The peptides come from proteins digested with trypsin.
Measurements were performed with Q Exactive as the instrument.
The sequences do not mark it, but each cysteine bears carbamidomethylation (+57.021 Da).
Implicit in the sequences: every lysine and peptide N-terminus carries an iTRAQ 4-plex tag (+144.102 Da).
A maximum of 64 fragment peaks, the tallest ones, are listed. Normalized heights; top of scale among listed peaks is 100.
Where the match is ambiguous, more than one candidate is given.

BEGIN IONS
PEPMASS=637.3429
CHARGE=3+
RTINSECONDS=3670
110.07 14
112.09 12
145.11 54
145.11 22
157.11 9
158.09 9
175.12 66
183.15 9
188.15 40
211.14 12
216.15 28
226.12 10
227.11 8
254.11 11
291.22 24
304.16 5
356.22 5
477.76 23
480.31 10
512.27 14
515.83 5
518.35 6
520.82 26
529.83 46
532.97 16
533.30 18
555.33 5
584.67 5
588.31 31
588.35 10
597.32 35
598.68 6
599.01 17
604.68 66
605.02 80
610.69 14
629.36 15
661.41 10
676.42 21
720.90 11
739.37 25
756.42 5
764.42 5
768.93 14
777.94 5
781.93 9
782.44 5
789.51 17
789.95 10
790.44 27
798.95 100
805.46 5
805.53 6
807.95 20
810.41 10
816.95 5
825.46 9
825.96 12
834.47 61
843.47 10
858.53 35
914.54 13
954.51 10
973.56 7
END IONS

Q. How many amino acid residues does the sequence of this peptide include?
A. 14 amino acid residues.

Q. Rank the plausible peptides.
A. APLERQDS[Phospho]LASAKR
Match probability: 99%

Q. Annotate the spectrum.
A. 798.95: y13-H3PO4²⁺ | 605.02: parent-H3PO4³⁺ 13C | 175.12: y1 | 604.68: parent-H3PO4³⁺ | 145.11: intact tag | 188.15: a1 | 858.53: y7-H3PO4 | 216.15: b1 | 739.37: internal-PLERQD | 477.76: b7²⁺ | 676.42: y5 | 789.51: y6 | 629.36: y10-H3PO4²⁺ | 512.27: b8-H3PO4²⁺ | 112.09: R-NH3 immonium | 954.51: b7 | 158.09: y1-NH3 | 157.11: y1-H2O | 973.56: y8-H3PO4 | 518.35: y3 | 356.22: b5²⁺ | 555.33: b4

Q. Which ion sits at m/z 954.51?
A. Identity of m/z 954.51: b7 - the first 7 residues (APLERQD), charge 1+.